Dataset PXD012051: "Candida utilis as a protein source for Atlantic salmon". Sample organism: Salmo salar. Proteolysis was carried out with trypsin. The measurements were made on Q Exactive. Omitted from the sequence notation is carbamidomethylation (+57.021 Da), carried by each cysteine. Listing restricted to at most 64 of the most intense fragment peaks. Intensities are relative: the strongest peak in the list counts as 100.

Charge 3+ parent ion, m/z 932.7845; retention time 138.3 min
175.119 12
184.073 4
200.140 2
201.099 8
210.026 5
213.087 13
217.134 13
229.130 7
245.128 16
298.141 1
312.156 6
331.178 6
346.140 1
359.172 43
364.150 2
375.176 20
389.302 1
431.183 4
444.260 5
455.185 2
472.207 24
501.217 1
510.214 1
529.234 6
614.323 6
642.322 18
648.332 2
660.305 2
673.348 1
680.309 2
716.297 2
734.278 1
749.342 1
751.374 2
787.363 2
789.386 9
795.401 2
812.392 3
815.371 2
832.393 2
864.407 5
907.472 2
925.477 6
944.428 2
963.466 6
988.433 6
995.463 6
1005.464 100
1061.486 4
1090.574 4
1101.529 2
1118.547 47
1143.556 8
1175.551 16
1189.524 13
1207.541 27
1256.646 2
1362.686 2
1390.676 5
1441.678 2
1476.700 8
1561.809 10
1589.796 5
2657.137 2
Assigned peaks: 175.119: y1, 680.309: y5, 995.463: y8, 1207.541: y10, 472.207: b4, 529.234: b5, 642.322: b6, 789.386: b7, 1005.464: b9, 1118.547: b10, 1362.686: b12, 1476.700: b13, 1589.796: b14, 795.401: b14++, 832.393: y7-CH4SO, 1189.524: y10-H2O, 455.185: b4-NH3, 988.433: b9-NH3, 1101.529: b10-NH3, 614.323: a6, 1561.809: a14, 213.087: PD internal, 217.134: PF-CO internal, 245.128: PF internal, 312.156: PDV internal, 346.140: FTD-H2O internal, 359.172: PFN internal, 364.150: FTD internal
Hits:
1. RAEDGIFTDIPFNIPDVSEM(ox)GVW(ox)R, probability 0.70